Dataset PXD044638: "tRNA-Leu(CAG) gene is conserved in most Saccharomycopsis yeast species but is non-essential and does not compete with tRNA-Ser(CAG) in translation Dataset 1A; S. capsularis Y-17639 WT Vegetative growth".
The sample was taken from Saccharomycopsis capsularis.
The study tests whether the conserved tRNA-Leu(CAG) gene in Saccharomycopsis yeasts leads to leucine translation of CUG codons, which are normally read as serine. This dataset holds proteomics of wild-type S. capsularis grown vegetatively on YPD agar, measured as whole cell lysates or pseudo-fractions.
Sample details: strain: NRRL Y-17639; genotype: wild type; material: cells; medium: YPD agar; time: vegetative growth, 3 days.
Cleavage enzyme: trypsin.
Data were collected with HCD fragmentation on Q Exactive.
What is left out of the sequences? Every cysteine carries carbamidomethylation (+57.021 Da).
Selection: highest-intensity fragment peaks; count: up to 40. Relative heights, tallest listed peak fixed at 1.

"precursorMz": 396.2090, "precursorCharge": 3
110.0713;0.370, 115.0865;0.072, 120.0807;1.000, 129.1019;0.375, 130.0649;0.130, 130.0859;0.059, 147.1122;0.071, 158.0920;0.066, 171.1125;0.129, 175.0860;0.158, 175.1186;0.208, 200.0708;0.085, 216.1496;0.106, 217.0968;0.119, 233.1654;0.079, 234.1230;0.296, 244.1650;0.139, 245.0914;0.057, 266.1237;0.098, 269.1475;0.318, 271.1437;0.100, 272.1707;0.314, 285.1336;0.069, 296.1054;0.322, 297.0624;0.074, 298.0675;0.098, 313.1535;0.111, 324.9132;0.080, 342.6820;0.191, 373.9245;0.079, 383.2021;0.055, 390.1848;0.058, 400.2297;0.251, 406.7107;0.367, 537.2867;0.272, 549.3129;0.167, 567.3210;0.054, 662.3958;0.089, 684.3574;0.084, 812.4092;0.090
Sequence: NFIGAFHQPR, almost certain
Modifications: none
Calculated mass: 1185.6043 Da
Matched intensity: 62%
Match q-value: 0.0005
Source protein: Pentafunctional AROM polypeptide (DASC09_047580, A0AAV5QRL4)
Position in protein: 159-168
Assignments:
175.1186,y1 +R
272.1707,y2 +P
400.2297,y3 +Q
537.2867,y4 +H
269.1475,y4^2+
684.3574,y5 +F
342.6820,y5^2+
812.4092,y7 +GA
406.7107,y7^2+
158.0920,y1-17
383.2021,y3-17
245.0914,b2-17
234.1230,a2
171.1125,IG internal
266.1237,HQ internal
285.1336,FH internal
110.0713,H immonium
120.0807,F immonium